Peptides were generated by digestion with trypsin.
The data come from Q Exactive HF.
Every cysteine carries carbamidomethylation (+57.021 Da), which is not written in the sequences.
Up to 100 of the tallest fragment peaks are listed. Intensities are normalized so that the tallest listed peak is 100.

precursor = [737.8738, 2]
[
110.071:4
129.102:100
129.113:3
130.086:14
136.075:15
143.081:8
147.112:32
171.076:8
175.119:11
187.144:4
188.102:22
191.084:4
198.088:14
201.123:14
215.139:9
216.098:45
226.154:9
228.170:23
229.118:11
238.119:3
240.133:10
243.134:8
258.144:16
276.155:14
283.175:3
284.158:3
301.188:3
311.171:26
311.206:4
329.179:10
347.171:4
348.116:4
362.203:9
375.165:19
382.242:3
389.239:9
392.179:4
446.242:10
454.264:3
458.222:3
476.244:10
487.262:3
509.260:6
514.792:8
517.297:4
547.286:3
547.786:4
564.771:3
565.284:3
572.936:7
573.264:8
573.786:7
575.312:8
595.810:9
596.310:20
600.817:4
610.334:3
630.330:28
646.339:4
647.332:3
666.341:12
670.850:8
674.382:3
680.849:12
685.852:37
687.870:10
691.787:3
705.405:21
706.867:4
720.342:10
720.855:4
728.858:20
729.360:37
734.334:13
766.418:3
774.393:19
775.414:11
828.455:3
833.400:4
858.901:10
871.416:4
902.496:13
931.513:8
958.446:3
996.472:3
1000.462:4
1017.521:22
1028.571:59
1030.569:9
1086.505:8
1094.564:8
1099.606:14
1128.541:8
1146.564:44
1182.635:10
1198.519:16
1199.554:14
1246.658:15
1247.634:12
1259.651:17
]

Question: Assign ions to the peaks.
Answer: y1 = 147.112, y2 = 276.155, y3 = 389.239, y4 = 517.297, y5 = 646.339, y6 = 774.393, y7 = 902.496, y8 = 1017.521, y8 2+ = 509.260, y9 = 1146.564, y9 2+ = 573.786, y10 = 1259.651, y10 2+ = 630.330, y11 2+ = 680.849, b2 = 216.098, b3 = 329.179, b4 = 458.222, b8 = 958.446, b9 = 1086.505, y1-H2O = 129.102, y1-NH3 = 130.086, y2-H2O = 258.144, y9-H2O = 1128.541, b2-H2O = 198.088, b3-H2O = 311.171, a2 = 188.102, a3 = 301.188, precursor-H2O 2+ = 728.858, precursor-NH3 2+ = 729.360

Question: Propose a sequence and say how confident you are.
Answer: NTIEDKQEQLEK
Chance of being right: 0.99
Lower-ranked matches: -
Likely interfering peptide: VKM[Oxidation]APGVTVVNSQK, 2+, precursor 737.41. Ions: b2 = 228.170, y3 = 362.203, b4 = 446.242, y4 = 476.244, y5 = 575.312, y6 = 674.382, y9 = 931.513, y10 = 1028.571, y11 = 1099.606